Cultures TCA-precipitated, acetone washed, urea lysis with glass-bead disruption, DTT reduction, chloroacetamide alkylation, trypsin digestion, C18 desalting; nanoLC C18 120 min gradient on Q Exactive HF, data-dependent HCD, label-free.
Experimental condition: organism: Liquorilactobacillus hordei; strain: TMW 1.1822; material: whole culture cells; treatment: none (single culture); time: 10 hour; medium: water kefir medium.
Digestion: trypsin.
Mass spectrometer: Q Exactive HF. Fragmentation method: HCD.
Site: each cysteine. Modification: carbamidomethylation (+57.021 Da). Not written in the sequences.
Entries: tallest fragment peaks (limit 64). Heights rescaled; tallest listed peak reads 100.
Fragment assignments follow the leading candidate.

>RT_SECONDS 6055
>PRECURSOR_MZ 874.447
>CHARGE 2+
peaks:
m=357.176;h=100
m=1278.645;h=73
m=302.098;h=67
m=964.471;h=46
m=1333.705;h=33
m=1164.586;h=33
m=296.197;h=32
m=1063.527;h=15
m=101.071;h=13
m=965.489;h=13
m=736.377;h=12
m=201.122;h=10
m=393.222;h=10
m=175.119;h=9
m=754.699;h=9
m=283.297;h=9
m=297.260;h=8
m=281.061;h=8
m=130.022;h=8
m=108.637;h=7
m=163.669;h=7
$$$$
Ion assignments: y1 +R 175.12, y3 +FA 393.22, y8 964.47, y9 +V 1063.53, y10 +T 1164.59, y11 +N 1278.65, b3 +IDQ 357.18, a2 201.12, Q immonium 101.07
Proposed sequence: IDQINTVDLDEVFAR
Posterior probability: 99%
PTMs: none; Chemical formula: C76H122N20O27; Calculated monoisotopic mass: 1746.8788 Da; Cleavages seen: 7 of 14; Organism: Liquorilactobacillus hordei; Neutral mass: 1746.879 Da; Residues whose order the peaks leave open: I1-Q3, D8-V12, F13-A14